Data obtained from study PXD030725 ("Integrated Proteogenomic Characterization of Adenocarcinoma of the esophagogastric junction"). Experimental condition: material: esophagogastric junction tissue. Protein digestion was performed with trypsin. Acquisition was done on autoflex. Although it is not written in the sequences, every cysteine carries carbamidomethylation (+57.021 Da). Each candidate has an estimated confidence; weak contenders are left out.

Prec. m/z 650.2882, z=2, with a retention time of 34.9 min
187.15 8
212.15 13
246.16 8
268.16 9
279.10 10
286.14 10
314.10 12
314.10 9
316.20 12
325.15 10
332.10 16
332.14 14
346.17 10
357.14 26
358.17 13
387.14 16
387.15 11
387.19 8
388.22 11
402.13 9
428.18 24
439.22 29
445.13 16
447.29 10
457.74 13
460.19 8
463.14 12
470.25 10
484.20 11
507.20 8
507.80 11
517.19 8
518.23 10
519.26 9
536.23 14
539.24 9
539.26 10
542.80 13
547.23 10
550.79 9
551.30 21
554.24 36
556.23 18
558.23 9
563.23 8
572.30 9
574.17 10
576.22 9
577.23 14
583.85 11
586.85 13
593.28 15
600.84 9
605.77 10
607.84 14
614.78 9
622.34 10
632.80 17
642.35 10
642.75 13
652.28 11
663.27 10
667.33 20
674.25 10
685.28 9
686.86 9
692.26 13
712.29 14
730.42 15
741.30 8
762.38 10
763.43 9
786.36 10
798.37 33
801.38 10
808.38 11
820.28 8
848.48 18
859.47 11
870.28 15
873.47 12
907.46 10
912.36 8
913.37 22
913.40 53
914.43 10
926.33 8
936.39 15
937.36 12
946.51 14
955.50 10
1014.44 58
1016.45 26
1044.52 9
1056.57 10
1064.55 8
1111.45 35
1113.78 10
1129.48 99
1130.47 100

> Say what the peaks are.
b3 286.14; b4 387.19; y3 439.22; int(DTDM) 463.14; b5-H2O 484.20; y4-H2O 536.23; y4 554.24; y9-H2O++ 556.23; y10-H2O++ 605.77; y10++ 614.78; y5 667.33; y6 798.37; y7 913.40; y8 1014.44; y9-H2O 1111.45; y9 1129.48; y9 M+1 1130.47

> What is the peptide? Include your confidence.
AVDTDMIDYEK [very high]

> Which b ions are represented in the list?
b3 and b4.

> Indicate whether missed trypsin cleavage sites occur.
Zero.